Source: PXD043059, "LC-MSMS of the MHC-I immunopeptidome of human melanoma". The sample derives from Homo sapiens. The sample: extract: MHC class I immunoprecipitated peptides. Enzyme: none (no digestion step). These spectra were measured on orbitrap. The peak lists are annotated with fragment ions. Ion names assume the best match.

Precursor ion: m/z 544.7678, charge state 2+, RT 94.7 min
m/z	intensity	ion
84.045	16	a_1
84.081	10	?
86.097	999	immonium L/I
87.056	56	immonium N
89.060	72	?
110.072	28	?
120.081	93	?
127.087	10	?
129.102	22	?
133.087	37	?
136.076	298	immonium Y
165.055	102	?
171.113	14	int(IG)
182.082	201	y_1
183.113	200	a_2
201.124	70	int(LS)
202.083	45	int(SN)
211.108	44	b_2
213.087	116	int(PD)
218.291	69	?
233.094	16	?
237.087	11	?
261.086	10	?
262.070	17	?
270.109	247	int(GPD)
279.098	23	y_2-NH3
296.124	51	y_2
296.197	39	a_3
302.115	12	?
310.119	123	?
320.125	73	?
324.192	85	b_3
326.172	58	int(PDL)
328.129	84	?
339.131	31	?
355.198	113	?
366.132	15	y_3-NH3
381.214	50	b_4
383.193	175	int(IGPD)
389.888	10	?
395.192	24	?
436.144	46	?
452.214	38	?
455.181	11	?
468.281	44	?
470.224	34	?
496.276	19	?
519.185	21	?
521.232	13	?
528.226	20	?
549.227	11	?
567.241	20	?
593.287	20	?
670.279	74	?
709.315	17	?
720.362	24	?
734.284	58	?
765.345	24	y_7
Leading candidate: [-17.0265]-QVIGPDLSNY
Confidence: 0.99
Mods: cyclisation to pyroglutamate on the N-terminus; Monoisotopic mass: 1087.5186 Da; Taxon: Homo sapiens